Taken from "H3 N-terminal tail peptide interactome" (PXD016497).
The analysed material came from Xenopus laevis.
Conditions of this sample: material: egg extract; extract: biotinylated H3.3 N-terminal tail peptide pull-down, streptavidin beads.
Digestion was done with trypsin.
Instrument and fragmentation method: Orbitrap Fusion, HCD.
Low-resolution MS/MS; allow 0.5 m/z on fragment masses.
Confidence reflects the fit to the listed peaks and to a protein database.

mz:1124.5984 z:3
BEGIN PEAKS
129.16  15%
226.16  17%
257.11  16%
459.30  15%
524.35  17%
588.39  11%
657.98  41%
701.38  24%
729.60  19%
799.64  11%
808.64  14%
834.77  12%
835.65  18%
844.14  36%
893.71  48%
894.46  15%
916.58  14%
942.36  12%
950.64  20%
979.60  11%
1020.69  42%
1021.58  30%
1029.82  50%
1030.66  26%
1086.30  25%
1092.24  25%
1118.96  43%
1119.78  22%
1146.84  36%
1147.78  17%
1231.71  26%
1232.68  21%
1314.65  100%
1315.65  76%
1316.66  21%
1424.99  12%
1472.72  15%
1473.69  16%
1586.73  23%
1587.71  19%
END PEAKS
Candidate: KKPTPIQLNPNPEGTAVNGTPTAETNLEALQK
Assignment confidence: probable
Close rivals: none
PTMs: none
Error: +0.0 ppm
Matched intensity: 66%
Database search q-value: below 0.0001
Precursor neutral mass: 3370.773 Da
Order not fixed by the main ion series: K1-N11, P12-E13, G14-T15, G19-T20, P21-E24, T25-N26, A29-K32
Ion assignments:
BEGIN PEAKS
129.16  15% [b2^2 or y1-18]
226.16  17% [n/a]
257.11  16% [b2 or y2-18]
459.30  15% [y4]
524.35  17% [a5]
588.39  11% [y5]
657.98  41% [y12^2]
701.38  24% [y6]
729.60  19% [b13^2]
799.64  11% [n/a]
808.64  14% [b15^2]
834.77  12% [n/a]
835.65  18% [n/a]
844.14  36% [b16^2]
893.71  48% [b17^2]
894.46  15% [n/a]
916.58  14% [y8]
942.36  12% [n/a]
950.64  20% [b18^2]
979.60  11% [n/a]
1020.69  42% [b9 or b20-18^2]
1021.58  30% [n/a]
1029.82  50% [b20^2]
1030.66  26% [n/a]
1086.30  25% [n/a]
1092.24  25% [n/a]
1118.96  43% [n/a]
1119.78  22% [n/a]
1146.84  36% [n/a]
1147.78  17% [n/a]
1231.71  26% [b11]
1232.68  21% [b11 13C]
1314.65  100% [y12]
1315.65  76% [y12 13C]
1316.66  21% [n/a]
1424.99  12% [n/a]
1472.72  15% [y14]
1473.69  16% [y14 13C]
1586.73  23% [y15]
1587.71  19% [y15 13C]
END PEAKS